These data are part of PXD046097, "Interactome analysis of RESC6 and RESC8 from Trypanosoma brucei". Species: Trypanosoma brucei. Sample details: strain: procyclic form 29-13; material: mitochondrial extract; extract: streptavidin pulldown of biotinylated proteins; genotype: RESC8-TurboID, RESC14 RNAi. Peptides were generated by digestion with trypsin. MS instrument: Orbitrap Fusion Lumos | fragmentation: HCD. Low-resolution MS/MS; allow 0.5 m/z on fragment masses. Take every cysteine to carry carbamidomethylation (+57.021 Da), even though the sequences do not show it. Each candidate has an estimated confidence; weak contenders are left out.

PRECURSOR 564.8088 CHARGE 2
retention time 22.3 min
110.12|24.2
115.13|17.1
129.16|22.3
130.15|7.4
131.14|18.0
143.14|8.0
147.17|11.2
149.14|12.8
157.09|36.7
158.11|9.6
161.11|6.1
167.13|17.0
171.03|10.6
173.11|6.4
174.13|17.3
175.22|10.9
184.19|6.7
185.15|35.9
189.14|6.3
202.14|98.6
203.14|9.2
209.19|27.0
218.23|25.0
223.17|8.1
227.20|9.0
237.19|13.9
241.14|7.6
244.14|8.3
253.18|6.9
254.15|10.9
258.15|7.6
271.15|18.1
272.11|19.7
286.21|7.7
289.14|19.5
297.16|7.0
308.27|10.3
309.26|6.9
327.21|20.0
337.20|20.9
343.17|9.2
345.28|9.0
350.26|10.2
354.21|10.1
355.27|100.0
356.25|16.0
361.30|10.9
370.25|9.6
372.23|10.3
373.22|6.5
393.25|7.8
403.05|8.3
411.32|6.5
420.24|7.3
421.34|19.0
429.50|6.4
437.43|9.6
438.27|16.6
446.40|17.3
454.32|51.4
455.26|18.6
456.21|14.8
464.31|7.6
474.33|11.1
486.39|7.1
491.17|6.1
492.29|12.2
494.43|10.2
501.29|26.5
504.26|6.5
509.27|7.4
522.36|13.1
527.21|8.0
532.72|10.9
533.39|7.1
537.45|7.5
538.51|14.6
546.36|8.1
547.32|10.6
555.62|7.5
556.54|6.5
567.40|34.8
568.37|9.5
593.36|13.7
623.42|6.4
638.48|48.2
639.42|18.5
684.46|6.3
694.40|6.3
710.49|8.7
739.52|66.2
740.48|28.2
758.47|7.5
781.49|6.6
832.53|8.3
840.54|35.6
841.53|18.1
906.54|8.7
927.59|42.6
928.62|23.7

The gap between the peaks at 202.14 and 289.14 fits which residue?
The separation is 87.00, consistent with serine (S) at residue mass 87.03.

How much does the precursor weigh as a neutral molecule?
The neutral mass is 1127.603 Da, from (m/z − 1.00728) × 2.

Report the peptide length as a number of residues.
Its length is 11 residues.

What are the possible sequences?
1. SNSTTAIVHAK (99%)

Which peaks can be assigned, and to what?
Imm-H 110.12, y1-H2O 129.16, y1 147.17, a2 174.13, b2-H2O 184.19, b2-NH3 185.15, b2 202.14, y2 218.23, b3-H2O 271.15, b3-NH3 272.11, b3 289.14, y3 355.27, y3 iso1 356.25, y7 2+ 370.25, b4-H2O 372.23, y4 454.32, y4 iso1 455.26, y9 2+ 464.31, b5 491.17, y5 567.40, y5 iso1 568.37, y6 638.48, y6 iso1 639.42, y7 739.52, y7 iso1 740.48, y8 840.54, y8 iso1 841.53, y9 927.59, y9 iso1 928.62